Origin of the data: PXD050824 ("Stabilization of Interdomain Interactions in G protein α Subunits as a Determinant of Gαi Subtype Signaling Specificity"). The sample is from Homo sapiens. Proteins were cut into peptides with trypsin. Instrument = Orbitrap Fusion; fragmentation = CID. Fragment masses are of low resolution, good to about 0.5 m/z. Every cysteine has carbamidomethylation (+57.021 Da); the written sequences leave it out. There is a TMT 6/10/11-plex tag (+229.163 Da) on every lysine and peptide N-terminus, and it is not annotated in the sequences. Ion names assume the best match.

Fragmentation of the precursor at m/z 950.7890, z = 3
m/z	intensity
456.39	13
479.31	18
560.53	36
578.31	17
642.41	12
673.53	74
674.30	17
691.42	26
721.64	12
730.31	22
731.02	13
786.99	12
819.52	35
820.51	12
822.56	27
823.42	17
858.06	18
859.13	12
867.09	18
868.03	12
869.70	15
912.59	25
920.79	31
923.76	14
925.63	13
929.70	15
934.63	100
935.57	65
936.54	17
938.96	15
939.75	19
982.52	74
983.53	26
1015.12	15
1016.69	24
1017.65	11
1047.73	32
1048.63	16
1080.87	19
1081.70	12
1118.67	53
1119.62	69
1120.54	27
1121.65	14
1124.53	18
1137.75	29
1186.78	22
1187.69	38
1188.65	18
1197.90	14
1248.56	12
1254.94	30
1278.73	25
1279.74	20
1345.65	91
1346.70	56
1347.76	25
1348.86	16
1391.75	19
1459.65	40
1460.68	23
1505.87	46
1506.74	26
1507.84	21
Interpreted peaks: 934.63 [b6]; 1345.65 [y11]; 982.52 [y8]; 673.53 [y11^2]; 1119.62 [y9]; 935.57 [b6 iso1]; 1346.70 [y11 iso1]; 1118.67 [b8]; 1505.87 [b11]; 1459.65 [y12]; 560.53 [y9^2]; 819.52 [b5]; 1047.73 [b7]; 1254.94 [y21^2]; 1120.54 [y9 iso1]; 822.56 [y7]; 691.42 [y6]; 983.53 [y8 iso1]; 1506.74 [b11 iso1]; 1278.73 [b9]; 1016.69 [y17^2]; 1460.68 [y12 iso1]; 1186.78 [b18^2]; 730.31 [y12^2]; 1279.74 [b9 iso1]; 1391.75 [b10]; 1080.87 [b16^2]; 1124.53 [y19^2]; 867.09 [y14^2]; 479.31 [y4]; 578.31 [y5]; 823.42 [y7 iso1]; 1048.63 [b7 iso1]; 1015.12 [b15^2]; 456.39 [b2]; 820.51 [b5 iso1]; 786.99 [y13^2]; 1248.56 [y10]
Possible identities:
1. ILFTDDIACINPEHCMLVCGSR (99%)
Mods: only the fixed ones
Theoretical neutral mass: 2849.3536 Da
Precursor error: -2.9 ppm
Explained intensity: 74%
Bond coverage: 17 of 21
Source protein: Sodium/myo-inositol cotransporter (SLC5A3, P53794)
Position in protein: 322-343
Observed mass: 2849.345 Da
Order not fixed by the main ion series: T4-D5, C19-R22